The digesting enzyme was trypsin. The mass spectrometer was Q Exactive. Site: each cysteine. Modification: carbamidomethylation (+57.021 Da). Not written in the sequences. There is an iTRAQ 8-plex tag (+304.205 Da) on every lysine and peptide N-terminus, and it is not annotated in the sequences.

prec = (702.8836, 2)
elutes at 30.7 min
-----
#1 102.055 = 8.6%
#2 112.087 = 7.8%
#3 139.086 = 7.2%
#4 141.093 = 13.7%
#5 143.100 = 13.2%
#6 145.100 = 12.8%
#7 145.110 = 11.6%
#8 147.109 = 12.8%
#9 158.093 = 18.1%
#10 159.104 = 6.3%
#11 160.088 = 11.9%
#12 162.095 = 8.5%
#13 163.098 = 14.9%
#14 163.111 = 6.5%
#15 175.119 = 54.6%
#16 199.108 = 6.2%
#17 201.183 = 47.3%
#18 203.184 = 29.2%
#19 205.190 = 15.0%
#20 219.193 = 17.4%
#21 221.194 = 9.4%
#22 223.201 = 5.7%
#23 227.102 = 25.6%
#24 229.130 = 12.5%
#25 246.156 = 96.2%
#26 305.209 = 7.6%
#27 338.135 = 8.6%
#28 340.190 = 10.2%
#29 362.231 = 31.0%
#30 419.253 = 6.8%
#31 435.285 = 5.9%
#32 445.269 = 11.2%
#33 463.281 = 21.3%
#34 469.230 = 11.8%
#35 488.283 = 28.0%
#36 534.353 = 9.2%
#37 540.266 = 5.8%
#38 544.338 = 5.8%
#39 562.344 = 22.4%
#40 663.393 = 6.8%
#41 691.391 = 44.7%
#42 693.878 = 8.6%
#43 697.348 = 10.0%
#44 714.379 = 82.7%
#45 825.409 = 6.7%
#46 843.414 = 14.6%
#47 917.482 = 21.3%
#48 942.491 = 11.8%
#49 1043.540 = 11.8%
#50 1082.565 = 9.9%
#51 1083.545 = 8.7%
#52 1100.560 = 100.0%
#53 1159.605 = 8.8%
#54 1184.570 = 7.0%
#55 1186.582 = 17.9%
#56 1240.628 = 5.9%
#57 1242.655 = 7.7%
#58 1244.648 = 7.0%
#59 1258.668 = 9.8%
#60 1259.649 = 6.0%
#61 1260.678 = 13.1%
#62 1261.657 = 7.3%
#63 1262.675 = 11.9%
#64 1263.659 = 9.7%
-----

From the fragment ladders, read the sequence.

The precursor, m/z 702.8836 with charge state 2+, has neutral mass 1403.753 Da.

y fragments, read from the C-terminus, starting with one water and one proton (19.018):
y1 175.119: +156.101 = R
y2 246.156: +71.037 = A
y4 488.283: +242.127 = possibly E + L/I (order not shown)
y6 714.379: +226.096 = possibly E + P (order not shown)
y7 843.414: +129.035 = E
y8 942.491: +99.077 = V
y9 1043.540: +101.049 = T
Difference between MH+ and the last y ion: 361.22 = G with the terminal +304.21

b ladder, read from the N-terminal end, beginning with a proton (1.007):
b1 362.231: +361.224 = G with the terminal +304.21
b2 463.281: +101.050 = T
b3 562.344: +99.063 = V
b4 691.391: +129.047 = E
b6 917.482: +226.091 = possibly E + P (order not shown)
b8 1159.605: +242.123 = possibly E + L/I (order not shown)
End of the b ladder to MH+ - H2O: 227.14 = possibly A + R, or L/I + N, or Q + V (order not shown)

From these steps alone: GTVE{226.091}{242.123}AR.

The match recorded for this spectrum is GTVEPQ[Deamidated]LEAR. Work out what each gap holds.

- PQ[Deamidated]: calculated 226.095, observed 226.091
- LE: calculated 242.127, observed 242.123
Its calculated mass is 1403.756 Da, and the precursor gives 1403.753.

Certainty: 0.98
Ion assignments: [(102.055, "Imm-E"), (112.087, "Imm-R-NH3"), (158.093, "y1-NH3"), (175.119, "y1"), (199.108, "int. EP-CO"), (227.102, "int. EP"), (229.130, "y2-NH3"), (246.156, "y2"), (305.209, "tag ion"), (362.231, "b1"), (435.285, "a2"), (445.269, "b2-H2O"), (463.281, "b2"), (469.230, "int. EPQ[Deamidated]L"), (488.283, "y4"), (534.353, "a3"), (540.266, "int. PQ[Deamidated]LEA"), (544.338, "b3-H2O"), (562.344, "b3"), (663.393, "a4"), (691.391, "b4"), (693.878, "prec-H2O++"), (697.348, "y6-NH3"), (714.379, "y6"), (825.409, "y7-H2O"), (843.414, "y7"), (917.482, "b6"), (942.491, "y8"), (1043.540, "y9"), (1159.605, "b8")]